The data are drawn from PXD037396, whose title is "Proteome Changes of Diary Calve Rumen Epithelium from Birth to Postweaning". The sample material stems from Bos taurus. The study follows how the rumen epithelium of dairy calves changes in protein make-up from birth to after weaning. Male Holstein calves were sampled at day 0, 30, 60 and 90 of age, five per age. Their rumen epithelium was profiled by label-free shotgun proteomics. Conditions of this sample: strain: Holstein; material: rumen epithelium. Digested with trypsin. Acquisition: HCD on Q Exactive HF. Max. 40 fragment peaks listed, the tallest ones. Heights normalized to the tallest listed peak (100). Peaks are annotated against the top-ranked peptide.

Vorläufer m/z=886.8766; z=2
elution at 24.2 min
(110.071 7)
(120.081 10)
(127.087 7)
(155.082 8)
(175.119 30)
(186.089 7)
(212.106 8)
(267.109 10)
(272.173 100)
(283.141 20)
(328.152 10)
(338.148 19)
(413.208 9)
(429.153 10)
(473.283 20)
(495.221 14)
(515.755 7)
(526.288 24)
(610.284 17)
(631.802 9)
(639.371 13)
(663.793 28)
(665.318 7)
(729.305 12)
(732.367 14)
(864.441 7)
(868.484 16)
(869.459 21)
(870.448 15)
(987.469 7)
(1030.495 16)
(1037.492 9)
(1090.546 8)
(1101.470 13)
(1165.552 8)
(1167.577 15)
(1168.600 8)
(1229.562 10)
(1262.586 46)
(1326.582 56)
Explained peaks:
y9 1101.470
y12 1326.582
y12^2+ 663.793
b9 729.305
y12-CH4SO 1262.586
b5-H2O 429.153
imm F 120.081
Match: GGC[Carbamidomethyl]TAPGAGSDIC[Carbamidomethyl]FM[Oxidation]QK
ID confidence: 60%